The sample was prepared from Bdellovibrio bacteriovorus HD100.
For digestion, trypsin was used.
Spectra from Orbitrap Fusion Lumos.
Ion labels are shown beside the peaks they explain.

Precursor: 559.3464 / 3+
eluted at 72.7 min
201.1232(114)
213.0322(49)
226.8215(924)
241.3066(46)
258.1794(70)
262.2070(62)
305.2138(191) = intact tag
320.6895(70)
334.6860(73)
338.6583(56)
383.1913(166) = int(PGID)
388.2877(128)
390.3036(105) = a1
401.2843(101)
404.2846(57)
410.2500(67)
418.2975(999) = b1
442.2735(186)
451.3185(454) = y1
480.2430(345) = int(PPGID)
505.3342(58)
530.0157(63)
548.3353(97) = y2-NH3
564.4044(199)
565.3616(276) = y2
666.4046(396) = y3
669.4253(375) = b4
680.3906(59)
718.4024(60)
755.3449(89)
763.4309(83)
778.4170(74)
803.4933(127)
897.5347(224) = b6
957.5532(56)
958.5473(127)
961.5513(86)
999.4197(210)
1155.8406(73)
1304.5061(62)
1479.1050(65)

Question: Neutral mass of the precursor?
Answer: The value is 1675.017 Da, the product of (m/z − 1.00728) and 3.

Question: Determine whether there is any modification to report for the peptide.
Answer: Yes. On the peptide: a TMTpro tag on the N-terminus and a TMTpro tag on K10.

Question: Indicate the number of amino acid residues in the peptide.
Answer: 10 residues.

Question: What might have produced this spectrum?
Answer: [TMTpro]-LPPGIDITNK[TMTpro]
Match confidence: very strong

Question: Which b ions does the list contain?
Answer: b1, b4 and b6.

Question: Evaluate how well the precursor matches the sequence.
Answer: The computed m/z is 559.3461; the error is therefore +0.5 ppm.

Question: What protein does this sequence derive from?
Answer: Lipoprotein (Bd2870, Q6MJB1), residues 36 to 45.